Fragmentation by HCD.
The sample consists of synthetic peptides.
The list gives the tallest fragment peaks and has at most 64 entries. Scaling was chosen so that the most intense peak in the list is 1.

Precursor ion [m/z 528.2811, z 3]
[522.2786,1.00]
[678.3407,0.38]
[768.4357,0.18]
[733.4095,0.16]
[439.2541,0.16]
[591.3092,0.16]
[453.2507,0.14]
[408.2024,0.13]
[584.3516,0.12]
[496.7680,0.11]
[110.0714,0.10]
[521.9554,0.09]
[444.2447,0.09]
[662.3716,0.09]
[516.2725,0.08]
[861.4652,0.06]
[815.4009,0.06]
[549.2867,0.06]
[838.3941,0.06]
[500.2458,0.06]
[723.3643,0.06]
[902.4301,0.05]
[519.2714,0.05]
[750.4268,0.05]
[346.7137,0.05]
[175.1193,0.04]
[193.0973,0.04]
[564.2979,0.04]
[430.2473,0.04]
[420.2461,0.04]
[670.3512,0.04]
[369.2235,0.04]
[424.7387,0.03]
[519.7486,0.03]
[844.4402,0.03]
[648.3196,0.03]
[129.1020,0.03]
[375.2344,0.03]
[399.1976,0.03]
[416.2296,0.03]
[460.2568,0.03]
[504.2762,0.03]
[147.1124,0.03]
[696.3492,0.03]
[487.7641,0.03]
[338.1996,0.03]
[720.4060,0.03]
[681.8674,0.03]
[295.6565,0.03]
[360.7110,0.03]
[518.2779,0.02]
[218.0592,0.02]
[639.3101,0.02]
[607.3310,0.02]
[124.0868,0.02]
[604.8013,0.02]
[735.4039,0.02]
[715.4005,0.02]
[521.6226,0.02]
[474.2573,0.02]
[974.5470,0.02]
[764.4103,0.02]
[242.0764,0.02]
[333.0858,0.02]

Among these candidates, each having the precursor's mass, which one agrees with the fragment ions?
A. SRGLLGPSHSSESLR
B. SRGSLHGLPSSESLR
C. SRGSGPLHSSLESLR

Best fit: A
b and y ions matched: 16 for A, 10 for B and 6 for C.

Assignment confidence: 0.99
Peaks accounted for:
- imm H, 110.0714
- y1, 175.1193
- y3, 375.2344
- y7-H2O^2+, 399.1976
- y7^2+, 408.2024
- b9-H2O^2+, 444.2447
- b9^2+, 453.2507
- b10-H2O^2+, 487.7641
- b10^2+, 496.7680
- y9^2+, 500.2458
- y4, 504.2762
- y10-H2O^2+, 519.7486
- precursor-H2O^3+, 522.2786
- b6, 584.3516
- y5, 591.3092
- b12^2+, 604.8013
- b13-H2O^2+, 639.3101
- b13^2+, 648.3196
- y13^2+, 670.3512
- y6, 678.3407
- b14-NH3^2+, 696.3492
- b8-H2O, 750.4268
- b8, 768.4357
- y7, 815.4009
- y8, 902.4301